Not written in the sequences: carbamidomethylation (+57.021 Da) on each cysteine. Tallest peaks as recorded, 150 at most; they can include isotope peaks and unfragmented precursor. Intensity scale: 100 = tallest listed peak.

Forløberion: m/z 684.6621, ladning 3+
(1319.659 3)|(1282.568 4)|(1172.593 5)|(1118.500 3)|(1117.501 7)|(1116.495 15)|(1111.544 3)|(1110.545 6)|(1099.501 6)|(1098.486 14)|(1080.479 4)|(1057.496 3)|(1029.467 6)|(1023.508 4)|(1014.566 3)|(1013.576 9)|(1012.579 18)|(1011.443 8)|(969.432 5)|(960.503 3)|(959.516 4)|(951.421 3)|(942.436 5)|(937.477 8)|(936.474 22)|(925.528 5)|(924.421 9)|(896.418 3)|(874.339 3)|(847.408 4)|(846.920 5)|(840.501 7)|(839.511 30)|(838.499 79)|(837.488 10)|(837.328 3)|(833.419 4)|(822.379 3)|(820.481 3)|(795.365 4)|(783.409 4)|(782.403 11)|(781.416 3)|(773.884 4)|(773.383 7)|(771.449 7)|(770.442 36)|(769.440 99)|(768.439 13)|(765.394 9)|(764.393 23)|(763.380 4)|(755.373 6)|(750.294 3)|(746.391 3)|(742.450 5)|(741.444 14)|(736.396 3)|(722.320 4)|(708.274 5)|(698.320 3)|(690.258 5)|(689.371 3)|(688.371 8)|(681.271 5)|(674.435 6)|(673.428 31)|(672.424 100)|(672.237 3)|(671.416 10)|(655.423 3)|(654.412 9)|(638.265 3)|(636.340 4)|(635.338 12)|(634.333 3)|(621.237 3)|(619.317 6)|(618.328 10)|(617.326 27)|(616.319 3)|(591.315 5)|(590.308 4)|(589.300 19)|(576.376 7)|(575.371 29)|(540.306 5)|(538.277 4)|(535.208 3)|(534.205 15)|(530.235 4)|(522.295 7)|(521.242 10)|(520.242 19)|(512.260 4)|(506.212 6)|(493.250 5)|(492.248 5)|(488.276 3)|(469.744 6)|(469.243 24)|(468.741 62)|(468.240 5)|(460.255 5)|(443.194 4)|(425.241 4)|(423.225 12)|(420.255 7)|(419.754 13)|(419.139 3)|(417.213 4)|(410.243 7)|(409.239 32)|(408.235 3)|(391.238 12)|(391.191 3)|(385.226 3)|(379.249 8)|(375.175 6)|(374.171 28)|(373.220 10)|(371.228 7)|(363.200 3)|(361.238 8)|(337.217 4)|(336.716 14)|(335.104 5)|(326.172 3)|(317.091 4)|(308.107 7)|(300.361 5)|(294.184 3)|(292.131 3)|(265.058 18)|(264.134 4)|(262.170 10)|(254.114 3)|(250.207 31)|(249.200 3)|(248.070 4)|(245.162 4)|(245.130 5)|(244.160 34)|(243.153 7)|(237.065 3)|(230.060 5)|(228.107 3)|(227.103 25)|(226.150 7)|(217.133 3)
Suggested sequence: EK(+4.03)FPEFCSSPS(+79.97)PPVEVK(+4.03) (prob. 0.99)
PTMs: a SILAC label on K2, phosphorylation on S11 and a SILAC label on K17
Error: +4.0 ppm
Bonds covered: 12 of 16
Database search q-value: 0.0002
Protein match: Integrator complex subunit 3 (INTS3, Q68E01)
Location: 492-508
Organism: Homo sapiens
Annotation: 672.424 y6, 838.499 y8-H3PO4, 468.741 y8(2+), 244.160 b2-H2O, 409.239 b3, 673.428 y6 13C, 250.207 y2, 575.371 y5, 374.171 internal FPE, 617.326 b5-H2O, 227.103 internal PE, 469.243 y8(2+) 13C, 764.393 b6-H2O, 936.474 y8, 265.058 internal PS(+79.97), 1116.495 b9, 534.205 internal PEFC, 336.716 y6(2+), 741.444 y7-H3PO4, 1098.486 b9-H2O, 419.754 y8-H3PO4(2+), 423.225 internal PPVE, 635.338 b5, 782.403 b6, 262.170 b2, 618.328 b5-H2O 13C, 521.242 internal FPEF, 924.421 b7-H2O, 654.412 y6-H2O, 765.394 b6-H2O 13C, 361.238 y3-H2O, 379.249 y3, 937.477 y8 13C, 371.228 y7-H3PO4(2+), 1117.501 b9 13C, 308.107 internal FC, 576.376 y5 13C, 420.255 y8-H3PO4(2+) 13C, 522.295 internal PPVEV, 410.243 b3 13C, 773.383 y14-H3PO4(2+), 1110.545 y10, 1029.467 b8, 469.744 y8(2+) 13C2, 375.175 internal FPE 13C, 674.435 y6 13C2, 942.436 b7, 925.528 y9-H3PO4, 335.104 internal CSS, 742.450 y7-H3PO4 13C, 230.060 internal CS-H2O, 245.130 internal FP, 1172.593 y11-H3PO4, 846.920 y15-H3PO4(2+), 317.091 internal CSS-H2O, 773.884 y14-H3PO4(2+) 13C, 248.070 internal CS, 1282.568 b11-H3PO4, 1023.508 y9, 245.162 b2-H2O 13C, 783.409 b6 13C, 512.260 y9(2+), 636.340 b5 13C, 337.217 y6(2+) 13C, 425.241 internal PVEV, 1111.544 y10 13C, 326.172 internal PVE, 237.065 internal PS(+79.97)-CO, 535.208 internal PEFC 13C, 228.107 internal PE 13C, 488.276 b4-H2O, 1118.500 b9 13C2, 294.184 internal PPV, 951.421 b16(2+), 1319.659 y12-H3PO4, 217.133 internal FP-CO, 822.379 y14(2+), 621.237 internal PEFCS

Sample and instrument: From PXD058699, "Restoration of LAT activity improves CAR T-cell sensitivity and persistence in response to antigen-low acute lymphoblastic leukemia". Species sampled: Homo sapiens. SDS/TCEP lysis, SP3 digestion with Lys-C/trypsin, TiO2 then Fe-NTA phosphopeptide enrichment, high-pH C18 fractionation into 12 concatenated fractions; SILAC (light/medium/heavy) analysed on Q Exactive HF-X. Recorded for this sample: strain: Jurkat (CD22BBz CAR clone) co-incubated with NALM6; material: cells; time: 15 min co-incubation; extract: phosphopeptides (TiO2 and Fe-NTA enrichment); fraction: high pH fraction 11. The digest was prepared with trypsin. Tandem mass spectra were obtained on Q Exactive HF-X by means of HCD fragmentation.